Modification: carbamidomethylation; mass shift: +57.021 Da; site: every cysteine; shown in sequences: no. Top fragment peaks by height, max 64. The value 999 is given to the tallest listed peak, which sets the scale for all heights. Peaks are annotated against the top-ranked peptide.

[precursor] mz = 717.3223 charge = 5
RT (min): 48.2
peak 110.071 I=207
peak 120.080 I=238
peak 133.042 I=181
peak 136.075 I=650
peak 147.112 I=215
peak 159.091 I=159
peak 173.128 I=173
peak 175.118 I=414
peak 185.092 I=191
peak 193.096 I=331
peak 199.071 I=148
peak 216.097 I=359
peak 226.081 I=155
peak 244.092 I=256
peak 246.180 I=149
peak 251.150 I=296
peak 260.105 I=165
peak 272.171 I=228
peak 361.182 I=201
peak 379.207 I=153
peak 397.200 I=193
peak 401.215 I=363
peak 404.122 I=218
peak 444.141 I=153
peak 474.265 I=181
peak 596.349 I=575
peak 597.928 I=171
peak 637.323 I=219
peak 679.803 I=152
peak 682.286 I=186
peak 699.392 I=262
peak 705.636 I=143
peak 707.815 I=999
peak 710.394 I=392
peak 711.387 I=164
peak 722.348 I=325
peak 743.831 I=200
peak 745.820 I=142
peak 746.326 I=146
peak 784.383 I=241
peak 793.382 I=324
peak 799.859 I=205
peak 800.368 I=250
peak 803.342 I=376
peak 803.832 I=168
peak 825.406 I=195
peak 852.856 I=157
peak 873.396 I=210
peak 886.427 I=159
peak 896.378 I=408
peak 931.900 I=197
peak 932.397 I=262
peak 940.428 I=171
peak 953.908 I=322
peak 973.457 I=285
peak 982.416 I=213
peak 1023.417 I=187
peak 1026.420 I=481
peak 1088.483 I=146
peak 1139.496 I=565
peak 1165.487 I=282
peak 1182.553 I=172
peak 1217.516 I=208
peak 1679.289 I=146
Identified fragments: [(175.118, "y_1+"), (401.215, "y_3+"), (722.348, "y_6+"), (793.382, "y_7+"), (397.200, "y_7++"), (745.820, "y_13++"), (803.342, "y_14++"), (852.856, "y_15++"), (896.378, "y_16++"), (597.928, "y_16+++"), (931.900, "y_17++"), (982.416, "y_18++"), (1026.420, "b_10+"), (110.071, "immonium H"), (136.075, "immonium Y"), (746.326, "y_13++ 13C"), (932.397, "y_17++ 13C")]
Match: TSLSQDHDAALMQGYTASVDSTHQEDAPSHPER selected as M+1
Match probability: 90%
Modifications: none
Theoretical neutral mass: 3580.5761 Da
Explained intensity: 31%
Bonds covered: 11 of 32
Protein: C2 domain-containing protein 2 (C2CD2, Q9Y426)
Species: Homo sapiens
Neutral mass: 3581.575 Da (M+1 peak)

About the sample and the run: The sample was obtained from Homo sapiens. Sample conditions: clinical group: histologically normal; time: adult; material: ovary; extract: basic reversed-phase peptide fractionation; method: basic reversed-phase fractionation, LTQ Orbitrap Elite; fraction: 24. Enzyme used for proteolysis: trypsin. How were the ions fragmented? By HCD.